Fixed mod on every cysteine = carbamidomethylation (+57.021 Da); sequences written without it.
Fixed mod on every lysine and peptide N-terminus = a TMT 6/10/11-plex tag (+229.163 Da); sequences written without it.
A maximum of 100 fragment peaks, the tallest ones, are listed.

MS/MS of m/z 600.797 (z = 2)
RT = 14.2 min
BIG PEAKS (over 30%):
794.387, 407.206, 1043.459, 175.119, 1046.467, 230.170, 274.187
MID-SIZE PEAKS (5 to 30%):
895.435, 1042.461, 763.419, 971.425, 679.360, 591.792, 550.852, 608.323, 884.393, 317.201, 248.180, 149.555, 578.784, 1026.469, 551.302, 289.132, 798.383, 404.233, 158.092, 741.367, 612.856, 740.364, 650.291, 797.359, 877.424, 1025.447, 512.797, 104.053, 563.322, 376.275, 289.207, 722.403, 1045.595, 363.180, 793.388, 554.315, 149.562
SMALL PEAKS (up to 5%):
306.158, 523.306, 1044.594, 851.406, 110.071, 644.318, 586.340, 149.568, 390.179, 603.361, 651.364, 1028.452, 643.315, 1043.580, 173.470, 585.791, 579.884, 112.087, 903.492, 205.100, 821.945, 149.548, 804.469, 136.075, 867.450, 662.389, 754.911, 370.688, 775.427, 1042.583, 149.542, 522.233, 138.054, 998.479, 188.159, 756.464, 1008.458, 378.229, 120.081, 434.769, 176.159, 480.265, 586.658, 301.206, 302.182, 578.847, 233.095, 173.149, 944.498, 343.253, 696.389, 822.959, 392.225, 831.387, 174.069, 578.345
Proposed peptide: SSFGADTMR (very strong, 99%)
Mods: only the fixed ones; Calculated monoisotopic mass: 1199.5808 Da; Matched intensity: 49%; Bonds covered: 8 of 8; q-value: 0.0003; Protein's organism: Chaetomium thermophilum; Order not fixed by the main ion series: none
Peak assignments: 175.119 = y1, 306.158 = y2, 407.206 = y3, 522.233 = y4, 650.291 = y6, 797.359 = y7, 884.393 = y8, 317.201 = b1, 404.233 = b2, 551.302 = b3, 608.323 = b4, 679.360 = b5, 794.387 = b6, 895.435 = b7, 1026.469 = b8, 158.092 = y1-17, 289.132 = y2-17, 390.179 = y3-17, 877.424 = b7-18, 1008.458 = b8-18, 289.207 = a1, 523.306 = a3, 651.364 = a5, 998.479 = a8, 591.792 = precursor-18^2, 205.100 = internal-TM-28, 233.095 = internal-TM, 104.053 = imm. M, 112.087 = imm. R-17, 120.081 = imm. F, 230.170 = intact tag

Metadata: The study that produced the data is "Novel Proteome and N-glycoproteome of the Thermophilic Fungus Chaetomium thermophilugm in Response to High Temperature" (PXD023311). The sample originates from Thermochaetoides thermophila. Sample conditions: strain: CGMCC 3.17990; material: mycelium; medium: CCM medium; time: 3 days growth; temperature: 30, 50 and 55 °C mixed in one TMT set; fraction: 1. Peptides were generated by digestion with trypsin. The spectra come from Q Exactive Plus, and fragmentation was by HCD.